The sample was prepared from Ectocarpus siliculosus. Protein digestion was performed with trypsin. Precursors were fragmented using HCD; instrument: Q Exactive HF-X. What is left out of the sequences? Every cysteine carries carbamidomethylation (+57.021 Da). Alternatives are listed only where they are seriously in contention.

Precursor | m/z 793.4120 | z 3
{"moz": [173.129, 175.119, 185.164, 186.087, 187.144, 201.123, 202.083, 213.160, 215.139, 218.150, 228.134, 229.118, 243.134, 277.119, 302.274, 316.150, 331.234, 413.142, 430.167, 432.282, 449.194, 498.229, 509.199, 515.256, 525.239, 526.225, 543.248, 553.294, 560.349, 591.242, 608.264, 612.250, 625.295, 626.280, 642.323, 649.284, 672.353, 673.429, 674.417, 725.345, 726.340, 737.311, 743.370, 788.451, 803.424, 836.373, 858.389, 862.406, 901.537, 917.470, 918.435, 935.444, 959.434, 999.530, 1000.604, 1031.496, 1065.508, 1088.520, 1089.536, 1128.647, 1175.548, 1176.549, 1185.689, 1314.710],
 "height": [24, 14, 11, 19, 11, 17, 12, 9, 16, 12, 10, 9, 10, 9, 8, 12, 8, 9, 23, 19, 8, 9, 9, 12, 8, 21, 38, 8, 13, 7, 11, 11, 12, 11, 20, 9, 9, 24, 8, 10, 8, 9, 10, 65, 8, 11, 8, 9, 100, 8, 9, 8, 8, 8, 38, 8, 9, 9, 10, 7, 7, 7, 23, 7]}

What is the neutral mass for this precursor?
The calculation (m/z − 1.00728) × 3 returns 2377.214 Da.

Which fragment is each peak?
218.150 = y2 +AK, 331.234 = y3 +L, 432.282 = y4 +T, 560.349 = y5 +Q, 673.429 = y6 +I, 788.451 = y7 +D, 901.537 = y8 +I, 1000.604 = y9 +V, 1128.647 = y10 +Q, 1185.689 = y11 +G, 1314.710 = y12 +E, 202.083 = b2 +SN, 430.167 = b4 +NN, 543.248 = b5 +I, 642.323 = b6 +V, 743.370 = b7 +T, 201.123 = y2-NH3, 413.142 = b4-NH3, 525.239 = b5-H2O, 526.225 = b5-NH3, 625.295 = b6-NH3, 726.340 = b7-NH3, 1175.548 = b11-H2O, 515.256 = a5, 185.164 = int IV-CO, 186.087 = int GQ, 187.144 = int TL-CO, 213.160 = int IV, 215.139 = int TL, 228.134 = int NI, 229.118 = int ID, 277.119 = int FE, 1176.549 = b11-H2O isotope

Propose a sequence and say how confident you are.
SNNNIVTSSFEGQVIDIQTLAK
Estimated probability: 99%